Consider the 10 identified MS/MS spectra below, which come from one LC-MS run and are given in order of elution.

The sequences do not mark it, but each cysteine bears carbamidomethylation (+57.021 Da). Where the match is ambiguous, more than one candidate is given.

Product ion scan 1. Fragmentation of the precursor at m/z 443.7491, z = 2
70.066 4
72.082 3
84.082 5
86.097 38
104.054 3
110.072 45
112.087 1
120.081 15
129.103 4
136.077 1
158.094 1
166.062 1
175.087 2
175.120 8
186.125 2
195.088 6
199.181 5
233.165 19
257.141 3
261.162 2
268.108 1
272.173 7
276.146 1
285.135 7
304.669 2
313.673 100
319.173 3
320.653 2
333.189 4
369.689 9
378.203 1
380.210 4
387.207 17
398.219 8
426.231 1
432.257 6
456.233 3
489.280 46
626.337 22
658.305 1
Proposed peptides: {"IFHGVGTR": "99%"}
Mass error: +1.8 ppm | Stretches of unproven order: G6-T7
Fragment assignments: {"72.082": "imm V", "86.097": "imm L/I", "110.072": "imm H", "112.087": "imm R-NH3", "120.081": "imm F", "158.094": "y1-NH3", "175.120": "y1", "195.088": "int HG", "233.165": "a2", "257.141": "int FH-CO", "261.162": "b2", "285.135": "int FH", "304.669": "y6-H2O++", "313.673": "y6++", "333.189": "y3", "378.203": "y7-H2O++", "380.210": "b3-H2O", "387.207": "y7++", "398.219": "b3", "432.257": "y4", "489.280": "y5", "626.337": "y6"}

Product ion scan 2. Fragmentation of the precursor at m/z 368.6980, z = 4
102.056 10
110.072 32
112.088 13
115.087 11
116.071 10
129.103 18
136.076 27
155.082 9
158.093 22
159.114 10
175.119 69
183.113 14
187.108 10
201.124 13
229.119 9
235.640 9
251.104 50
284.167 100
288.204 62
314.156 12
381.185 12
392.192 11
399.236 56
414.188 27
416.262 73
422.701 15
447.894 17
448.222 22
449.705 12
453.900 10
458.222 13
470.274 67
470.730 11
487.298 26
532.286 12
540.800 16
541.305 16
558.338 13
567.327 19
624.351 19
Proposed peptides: {"LDYHKEQAAQLR": "99%"}
Mass error: +3.4 ppm | Stretches of unproven order: L1-D2, H4-Q7
Fragment assignments: {"102.056": "imm E", "110.072": "imm H", "112.088": "imm R-NH3", "136.076": "imm Y", "158.093": "y1-NH3", "175.119": "y1", "201.124": "a2", "229.119": "b2", "235.640": "y4-NH3++", "288.204": "y2", "399.236": "y3-NH3", "416.262": "y3", "470.274": "y4-NH3", "487.298": "y4", "532.286": "y9-NH3++", "540.800": "y9++", "541.305": "y5-NH3", "558.338": "y5"}

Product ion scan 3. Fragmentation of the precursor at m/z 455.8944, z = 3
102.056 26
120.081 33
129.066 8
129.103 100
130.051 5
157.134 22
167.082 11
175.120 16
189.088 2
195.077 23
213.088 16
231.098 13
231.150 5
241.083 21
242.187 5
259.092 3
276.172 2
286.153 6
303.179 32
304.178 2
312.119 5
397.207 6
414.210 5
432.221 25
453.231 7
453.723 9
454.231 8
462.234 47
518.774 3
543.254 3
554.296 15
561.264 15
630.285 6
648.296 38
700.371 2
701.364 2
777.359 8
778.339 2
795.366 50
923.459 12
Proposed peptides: {"EEAIKFSEEQR": "99%"}
Mass error: +3.0 ppm | Stretches of unproven order: none
Fragment assignments: {"102.056": "a1", "120.081": "imm F", "175.120": "y1", "231.098": "a2", "241.083": "b2-H2O", "242.187": "int IK", "259.092": "b2", "276.172": "int KF", "303.179": "y2", "312.119": "b3-H2O", "414.210": "y3-H2O", "432.221": "y3", "453.231": "y7-H2O++", "453.723": "y7-NH3++", "462.234": "y7++", "518.774": "y8++", "543.254": "y4-H2O", "554.296": "y9++", "561.264": "y4", "630.285": "y5-H2O", "648.296": "y5", "700.371": "b6-H2O", "777.359": "y6-H2O", "778.339": "y6-NH3", "795.366": "y6", "923.459": "y7"}

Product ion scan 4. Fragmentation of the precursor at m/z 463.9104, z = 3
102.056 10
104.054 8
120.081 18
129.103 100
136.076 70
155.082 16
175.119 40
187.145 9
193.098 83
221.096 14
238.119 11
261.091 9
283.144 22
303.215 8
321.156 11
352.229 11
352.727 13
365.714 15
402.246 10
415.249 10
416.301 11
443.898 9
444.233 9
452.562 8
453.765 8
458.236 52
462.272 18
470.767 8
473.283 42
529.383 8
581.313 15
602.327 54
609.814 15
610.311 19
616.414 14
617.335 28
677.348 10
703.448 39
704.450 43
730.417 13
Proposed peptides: {"[+43.0058]-KMEEVKEANIR": "98%"}
Mass error: +0.8 ppm | Stretches of unproven order: M2-E4, N9-I10
Fragment assignments: {"102.056": "imm E", "104.054": "imm M", "175.119": "y1", "365.714": "y6++", "402.246": "y3", "415.249": "y7++", "458.236": "precursor-NH3+++", "470.767": "y8-H2O++", "473.283": "y4", "602.327": "y5", "609.814": "y10++", "610.311": "y10++ iso1", "730.417": "y6"}

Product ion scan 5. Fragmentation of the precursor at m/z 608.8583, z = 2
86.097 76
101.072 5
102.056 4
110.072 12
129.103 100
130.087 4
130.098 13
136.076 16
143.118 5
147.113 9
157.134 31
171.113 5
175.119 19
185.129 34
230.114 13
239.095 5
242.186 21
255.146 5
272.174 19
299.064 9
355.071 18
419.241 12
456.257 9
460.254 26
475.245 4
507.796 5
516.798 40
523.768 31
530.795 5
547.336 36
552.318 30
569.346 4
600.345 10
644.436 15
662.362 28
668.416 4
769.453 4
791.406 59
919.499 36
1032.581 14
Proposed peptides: {"LALKEDKFPR": "99%"}
Mass error: +3.7 ppm | Stretches of unproven order: none
Fragment assignments: {"86.097": "imm L/I", "102.056": "imm E", "157.134": "a2", "175.119": "y1", "185.129": "b2", "242.186": "int LK", "255.146": "y2-NH3", "272.174": "y2", "419.241": "y3", "460.254": "y7++", "507.796": "y8-H2O++", "516.798": "y8++", "547.336": "y4", "552.318": "y9++", "600.345": "precursor-NH3++", "662.362": "y5", "791.406": "y6", "919.499": "y7", "1032.581": "y8"}

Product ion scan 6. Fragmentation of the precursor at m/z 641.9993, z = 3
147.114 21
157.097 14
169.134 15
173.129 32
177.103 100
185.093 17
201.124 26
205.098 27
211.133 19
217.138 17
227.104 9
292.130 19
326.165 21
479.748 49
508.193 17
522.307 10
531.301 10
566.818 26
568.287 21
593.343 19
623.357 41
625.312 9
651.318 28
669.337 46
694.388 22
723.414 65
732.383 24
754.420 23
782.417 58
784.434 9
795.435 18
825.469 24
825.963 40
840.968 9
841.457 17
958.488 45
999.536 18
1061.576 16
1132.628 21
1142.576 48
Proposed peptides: {"DRAPQTLPSPEADALAGSK": "90%"}
Mass error: +3.3 ppm | Stretches of unproven order: D1-Q5, P8-S9, P10-E11, A12-S18
Fragment assignments: {"147.114": "y1", "326.165": "b6-H2O++", "479.748": "y10++", "568.287": "b5", "651.318": "b6-H2O", "669.337": "b6", "732.383": "y8", "754.420": "a7", "782.417": "b7", "958.488": "y10", "1142.576": "y12"}

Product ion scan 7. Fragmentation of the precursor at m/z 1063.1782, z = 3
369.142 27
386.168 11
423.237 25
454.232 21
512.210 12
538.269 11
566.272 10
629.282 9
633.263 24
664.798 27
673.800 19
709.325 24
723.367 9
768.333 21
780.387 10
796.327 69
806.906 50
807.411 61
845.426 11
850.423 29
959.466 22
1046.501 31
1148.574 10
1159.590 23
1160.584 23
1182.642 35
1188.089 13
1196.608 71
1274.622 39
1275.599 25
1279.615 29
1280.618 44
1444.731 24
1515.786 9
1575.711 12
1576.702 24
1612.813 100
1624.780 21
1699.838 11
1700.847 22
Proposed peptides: {"DDAPPHYPPPSTAAASPAGLDLSNGHLDTFR": "90%"}
Mass error: +3.8 ppm | Stretches of unproven order: D1-H6, P8-A13, P17-A18, G19-L20, G25-L27, T29-R31
Fragment assignments: {"423.237": "y3", "454.232": "int PPSTA", "538.269": "y4", "629.282": "b12-H2O++", "633.263": "b6", "664.798": "b13-H2O++", "673.800": "b13++", "709.325": "b14++", "768.333": "a7", "796.327": "b7", "806.906": "y15++", "807.411": "y15++ iso1", "845.426": "y7", "850.423": "y16++", "959.466": "y8", "1046.501": "y9", "1159.590": "y10", "1160.584": "y10 iso1", "1188.089": "y24-NH3++", "1196.608": "y24++", "1274.622": "y11", "1444.731": "y13", "1575.711": "b16", "1612.813": "y15", "1699.838": "y16"}

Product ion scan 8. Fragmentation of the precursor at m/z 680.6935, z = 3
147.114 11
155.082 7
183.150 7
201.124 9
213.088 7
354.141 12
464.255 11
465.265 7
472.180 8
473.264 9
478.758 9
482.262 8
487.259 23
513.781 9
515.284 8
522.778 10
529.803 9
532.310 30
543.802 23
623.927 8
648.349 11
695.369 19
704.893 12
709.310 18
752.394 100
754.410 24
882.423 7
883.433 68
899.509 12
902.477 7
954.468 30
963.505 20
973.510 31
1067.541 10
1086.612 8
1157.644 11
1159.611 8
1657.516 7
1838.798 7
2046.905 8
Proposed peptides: {"EKRPDLYALAMGYSGQLK": "90%"}
Mass error: +3.8 ppm | Stretches of unproven order: E1-Y7, S14-L17
Fragment assignments: {"147.114": "y1", "213.088": "int PD", "487.259": "b8++", "515.284": "y5-NH3", "532.310": "y5", "543.802": "b9++", "695.369": "y6", "752.394": "y7", "882.423": "b16-NH3++", "883.433": "y8", "902.477": "b7", "954.468": "y9", "973.510": "b8", "1067.541": "y10", "1086.612": "b9", "1157.644": "b10"}

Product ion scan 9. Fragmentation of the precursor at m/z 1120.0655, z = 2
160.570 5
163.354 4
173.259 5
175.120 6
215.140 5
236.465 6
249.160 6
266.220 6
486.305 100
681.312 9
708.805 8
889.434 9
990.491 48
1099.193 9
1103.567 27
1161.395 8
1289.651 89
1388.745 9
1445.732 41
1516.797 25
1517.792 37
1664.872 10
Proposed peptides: {"IYANNFAGVWITSNSDPTIR": "90%"}
Mass error: +4.2 ppm | Stretches of unproven order: I1-F6, G8-V9, S13-D16, P17-I19
Fragment assignments: {"175.120": "y1", "215.140": "int IT", "249.160": "a2", "486.305": "y4", "889.434": "y8", "990.491": "y9", "1103.567": "y10", "1289.651": "y11", "1445.732": "y13", "1516.797": "y14", "1517.792": "y14 iso1"}

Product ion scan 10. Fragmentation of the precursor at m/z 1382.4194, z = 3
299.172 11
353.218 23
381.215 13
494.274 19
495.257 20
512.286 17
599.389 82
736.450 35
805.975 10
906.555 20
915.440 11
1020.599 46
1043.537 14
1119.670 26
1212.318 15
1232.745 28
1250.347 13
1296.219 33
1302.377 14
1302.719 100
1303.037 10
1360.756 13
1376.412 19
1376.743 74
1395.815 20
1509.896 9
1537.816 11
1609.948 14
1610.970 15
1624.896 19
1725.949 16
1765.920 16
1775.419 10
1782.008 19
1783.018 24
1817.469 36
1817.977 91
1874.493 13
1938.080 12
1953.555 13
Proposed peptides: {"QLGVNPSTTGTQELKPGLEGSLGVGDTLYLVNGLHPLTLR": "90%"}
Mass error: +4.7 ppm | Stretches of unproven order: Q1-G3, P6-K15, P16-L22, G23-V24, G25-D26, T27-L28, G33-L34, P36-R40
Fragment assignments: {"299.172": "b3", "381.215": "b4-NH3", "494.274": "b5-H2O", "495.257": "b5-NH3", "512.286": "b5", "599.389": "y5", "736.450": "y6", "906.555": "y8", "1020.599": "y9", "1119.670": "y10", "1232.745": "y11", "1296.219": "y25++", "1376.412": "precursor-H2O+++", "1376.743": "precursor-NH3+++", "1395.815": "y12", "1609.948": "y14", "1782.008": "y16", "1783.018": "y16 iso1", "1817.469": "y35++", "1817.977": "y35++ iso1", "1874.493": "y36++", "1938.080": "y18"}

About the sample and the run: Biological source: Homo sapiens. Digest: trypsin. Fragmented by HCD.